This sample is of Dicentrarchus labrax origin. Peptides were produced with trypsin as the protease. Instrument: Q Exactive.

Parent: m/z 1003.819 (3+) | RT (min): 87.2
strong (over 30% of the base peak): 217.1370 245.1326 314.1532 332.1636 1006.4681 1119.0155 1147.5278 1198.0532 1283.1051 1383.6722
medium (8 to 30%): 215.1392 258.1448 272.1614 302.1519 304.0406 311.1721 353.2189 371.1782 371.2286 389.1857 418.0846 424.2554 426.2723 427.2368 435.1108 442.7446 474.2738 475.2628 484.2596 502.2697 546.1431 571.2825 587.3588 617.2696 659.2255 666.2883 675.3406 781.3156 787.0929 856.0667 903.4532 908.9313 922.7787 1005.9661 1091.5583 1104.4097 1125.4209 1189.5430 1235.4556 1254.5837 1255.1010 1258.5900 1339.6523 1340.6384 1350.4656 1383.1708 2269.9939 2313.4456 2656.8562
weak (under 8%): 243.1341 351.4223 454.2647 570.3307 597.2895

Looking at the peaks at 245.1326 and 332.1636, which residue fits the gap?
Taking the difference yields 87.0310, in agreement with serine (S), residue mass 87.0320.

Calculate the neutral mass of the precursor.
Computed: 3008.435 Da. Method: (m/z − 1.00728) × 3.

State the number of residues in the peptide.
Peptide length = 27 residues.

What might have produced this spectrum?
MLSLGITGPEGHELC[Carbamidomethyl]RPEEVEAEATQR, probability 99%

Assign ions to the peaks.
215.1392: internal IT, 217.1370: a2, 243.1341: internal EL, 245.1326: b2, 258.1448: internal SLG, 272.1614: internal GIT, 314.1532: b3-18, 332.1636: b3, 371.2286: internal LSLG, 427.2368: b4-18, 474.2738: a5, 475.2628: y4, 484.2596: b5-18, 502.2697: b5, 675.3406: y6, 903.4532: y8, 908.9313: y15(2+), 1005.9661: y17(2+), 1006.4681: y17(2+) 13C, 1119.0155: y19(2+), 1147.5278: y20(2+), 1189.5430: y21-17(2+), 1198.0532: y21(2+), 1254.5837: y22(2+), 1258.5900: y11, 1283.1051: y23(2+), 1339.6523: y24(2+), 1383.1708: y25(2+), 1383.6722: y25(2+) 13C

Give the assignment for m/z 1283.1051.
m/z 1283.1051 is identified as y23(2+), representing the last 23 residues (GITGPEGHELCRPEEVEAEATQR), charge 2+.

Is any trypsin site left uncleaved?
No missed sites.